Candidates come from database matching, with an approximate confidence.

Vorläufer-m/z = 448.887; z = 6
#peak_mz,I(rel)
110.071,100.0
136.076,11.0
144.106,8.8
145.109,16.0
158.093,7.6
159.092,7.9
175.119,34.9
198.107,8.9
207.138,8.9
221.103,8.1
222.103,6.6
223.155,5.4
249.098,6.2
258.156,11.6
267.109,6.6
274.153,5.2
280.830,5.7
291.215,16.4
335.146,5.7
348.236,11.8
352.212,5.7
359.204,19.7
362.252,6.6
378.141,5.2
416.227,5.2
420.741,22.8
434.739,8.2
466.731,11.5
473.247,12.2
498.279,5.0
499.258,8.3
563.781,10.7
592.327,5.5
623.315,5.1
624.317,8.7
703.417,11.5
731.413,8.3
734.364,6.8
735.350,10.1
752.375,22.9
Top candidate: (itraq4)-RPFWHEEHIEGGHSNTDRPSR
ID confidence: good
Formula: C113[13C]3H170N39[15N]O35
Share of listed intensity explained: 56%
From protein: L-amino-acid oxidase (Il4i1, O09046)
Location: 358-378
Ion assignments: 175.119: y1 | 359.204: y3 | 258.156: y4++ | 466.731: y8++ | 731.413: b4 | 434.739: b5++ | 499.258: b6++ | 563.781: b7++ | 158.093: y1-NH3 | 498.279: y4-NH3 | 703.417: a4 | 249.098: internal HE-H2O | 267.109: internal HE | 110.071: imm. H | 159.092: imm. W | 145.109: whole tag

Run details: Sample species: Mus musculus. Recorded for this sample: material: sperm; itraq mix: Cmtm4 knockout and wild type. Protein digestion was performed with trypsin. MS/MS acquired on Q Exactive.